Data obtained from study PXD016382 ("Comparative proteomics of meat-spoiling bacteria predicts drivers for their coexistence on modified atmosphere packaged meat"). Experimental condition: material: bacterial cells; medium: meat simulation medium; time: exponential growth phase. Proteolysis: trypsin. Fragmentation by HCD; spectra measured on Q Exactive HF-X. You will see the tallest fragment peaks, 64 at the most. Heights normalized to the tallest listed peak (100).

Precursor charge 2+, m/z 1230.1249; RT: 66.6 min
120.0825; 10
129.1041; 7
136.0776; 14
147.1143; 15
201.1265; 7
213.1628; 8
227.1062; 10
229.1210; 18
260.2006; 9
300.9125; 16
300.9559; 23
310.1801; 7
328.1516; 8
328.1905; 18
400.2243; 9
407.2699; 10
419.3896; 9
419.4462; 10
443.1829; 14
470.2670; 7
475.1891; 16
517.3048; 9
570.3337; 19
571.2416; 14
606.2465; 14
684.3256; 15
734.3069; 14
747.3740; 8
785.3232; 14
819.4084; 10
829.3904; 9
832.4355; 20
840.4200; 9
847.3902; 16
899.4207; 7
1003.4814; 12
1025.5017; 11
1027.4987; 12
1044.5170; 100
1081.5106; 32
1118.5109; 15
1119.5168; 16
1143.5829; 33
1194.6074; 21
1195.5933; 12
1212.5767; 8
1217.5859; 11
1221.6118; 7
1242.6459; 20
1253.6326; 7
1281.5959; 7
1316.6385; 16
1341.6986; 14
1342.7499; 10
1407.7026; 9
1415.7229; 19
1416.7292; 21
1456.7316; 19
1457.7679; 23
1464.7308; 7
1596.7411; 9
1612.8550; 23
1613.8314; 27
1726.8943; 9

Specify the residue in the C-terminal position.
Residue: lysine (K).

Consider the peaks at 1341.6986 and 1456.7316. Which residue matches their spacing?
The peaks are 115.0330 apart, matching aspartate (D) with residue mass 115.0269.

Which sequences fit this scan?
YPETDQLGVDVVVPDFDYFIK
Match probability: 98%

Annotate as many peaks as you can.
y1 147.1143, y2 260.2006, y3 407.2699, y4 570.3337, y6 832.4355, y8 1044.5170, y9 1143.5829, y10 1242.6459, y11 1341.6986, y12 1456.7316, y14 1612.8550, b5 606.2465, b6 734.3069, b7 847.3902, b9 1003.4814, b10 1118.5109, b11 1217.5859, b12 1316.6385, b13 1415.7229, y1-H2O 129.1041, y8-NH3 1027.4987, b7-H2O 829.3904, prec-NH3++ 1221.6118, internal-PE 227.1062, internal-PET 328.1516, internal-PETD 443.1829, internal-PDFD 475.1891, internal-PETDQ 571.2416, internal-PETDQL 684.3256, internal-PDFDYF 785.3232, immonium F 120.0825, immonium Y 136.0776, b10 iso1 1119.5168, b13 iso1 1416.7292

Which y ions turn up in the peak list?
y1, y2, y3, y4, y6, y8, y9, y10, y11, y12 and y14.

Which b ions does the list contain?
b5, b6, b7, b9, b10, b11, b12 and b13.